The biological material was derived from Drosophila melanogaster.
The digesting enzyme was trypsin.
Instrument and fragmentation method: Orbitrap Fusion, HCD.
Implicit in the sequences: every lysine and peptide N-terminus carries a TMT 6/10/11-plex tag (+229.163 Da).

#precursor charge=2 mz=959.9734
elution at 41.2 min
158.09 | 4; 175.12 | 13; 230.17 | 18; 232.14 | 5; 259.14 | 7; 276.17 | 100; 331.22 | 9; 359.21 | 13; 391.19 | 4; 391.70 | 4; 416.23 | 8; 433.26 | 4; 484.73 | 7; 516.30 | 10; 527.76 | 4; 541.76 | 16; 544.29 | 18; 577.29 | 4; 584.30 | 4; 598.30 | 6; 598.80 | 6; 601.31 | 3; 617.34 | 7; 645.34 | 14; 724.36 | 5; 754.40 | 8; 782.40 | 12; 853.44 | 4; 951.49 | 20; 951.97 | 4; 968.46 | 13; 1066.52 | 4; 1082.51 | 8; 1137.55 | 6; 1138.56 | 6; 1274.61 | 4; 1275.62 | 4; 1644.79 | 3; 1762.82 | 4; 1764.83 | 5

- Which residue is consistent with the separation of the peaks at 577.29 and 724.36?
  The peaks are 147.07 apart, matching phenylalanine (F) with residue mass 147.07.

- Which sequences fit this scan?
  #1 EGQTHADNIFSVDTR, secure

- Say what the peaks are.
  158.09 y1-NH3 | 175.12 y1 | 230.17 cleaved tag | 259.14 y2-NH3 | 276.17 y2 | 331.22 a1 | 359.21 b1 | 391.19 y3 | 416.23 b2 | 484.73 b7++ | 516.30 a3 | 541.76 b8++ | 544.29 b3 | 577.29 y5 | 598.30 b9++ | 598.80 b9++ M+1 | 617.34 a4 | 645.34 b4 | 724.36 y6 | 754.40 a5 | 782.40 b5 | 853.44 b6 | 951.49 y8 | 968.46 b7 | 1066.52 y9 | 1082.51 b8 | 1137.55 y10 | 1138.56 y10 M+1 | 1274.61 y11 | 1275.62 y11 M+1

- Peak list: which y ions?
  y1, y2, y3, y5, y6, y8, y9, y10 and y11.

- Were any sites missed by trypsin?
  None present.

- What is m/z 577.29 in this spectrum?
  m/z 577.29 corresponds to y5, i.e. the last 5 residues (SVDTR), charge 1+.